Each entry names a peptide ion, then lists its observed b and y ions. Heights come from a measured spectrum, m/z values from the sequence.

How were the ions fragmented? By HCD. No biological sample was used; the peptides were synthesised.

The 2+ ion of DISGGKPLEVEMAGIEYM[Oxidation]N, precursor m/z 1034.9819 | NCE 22
133.061	4	y1+
280.096	97	y2+
430.193	8	b5+
443.159	100	y3+
558.288	27	b6+
572.202	69	y4+
685.286	8	y5+
692.842	19	b14++
742.308	53	y6+
749.385	18	b15++
768.425	14	b8+
813.345	33	y7+
813.906	43	b16++
848.900	7	y15++
877.410	22	y16++
895.438	26	b17++
897.468	23	b9+
920.926	42	y17++
944.385	24	y8+
968.955	63	b18++
996.536	34	b10+
1073.428	22	y9+
1125.579	24	b11+
1172.496	13	y10+
1256.619	19	b12+
1327.656	34	b13+
1384.678	8	b14+
1497.762	28	b15+

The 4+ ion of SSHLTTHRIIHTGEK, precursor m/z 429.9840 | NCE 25
147.113	12	y1+
175.071	19	b2+
312.130	12	b3+
333.177	12	y3+
428.570	25	b11+++
431.574	19	y11+++
434.225	44	y4+
469.269	44	y12+++
514.955	100	y13+++
517.281	12	b9++
524.274	38	b14+++
543.966	12	y14+++
545.809	12	y9++
573.823	19	b10++
596.333	12	y10++
642.352	12	b11++
646.857	19	y11++

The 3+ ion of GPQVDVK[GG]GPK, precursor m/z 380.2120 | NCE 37
147.113	14	y1+
155.081	38	b2+
244.166	41	y2+
283.140	16	b3+
301.187	100	y3+
382.208	8	b4+
497.235	7	b5+
543.325	21	y4+
596.304	2	b6+
642.393	5	y5+
757.420	8	y6+
856.489	1	y7+

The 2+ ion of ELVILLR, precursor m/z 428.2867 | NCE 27
175.119	14	y1+
243.134	23	b2+
257.689	7	y4++
288.203	26	y2+
307.223	4	y5++
342.202	5	b3+
401.287	94	y3+
514.371	100	y4+
613.440	74	y5+
726.524	2	y6+

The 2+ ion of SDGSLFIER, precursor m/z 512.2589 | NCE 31
175.119	16	y1+
203.066	37	b2+
260.088	16	b3+
304.162	13	y2+
339.203	1	y5++
347.120	8	b4+
417.246	33	y3+
460.204	1	b5+
564.314	100	y4+
677.398	52	y5+
764.430	20	y6+
821.452	82	y7+
936.479	9	y8+

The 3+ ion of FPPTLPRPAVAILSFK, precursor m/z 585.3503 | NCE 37
147.113	40	y1+
245.128	20	b2+
294.181	39	y2+
381.213	32	y3+
494.297	15	y4+
599.869	21	y11++
607.381	3	y5+
656.411	10	y12++
678.419	4	y6+
706.935	20	y13++
755.461	100	y14++
803.988	4	y15++
945.577	5	y9+
1198.731	16	y11+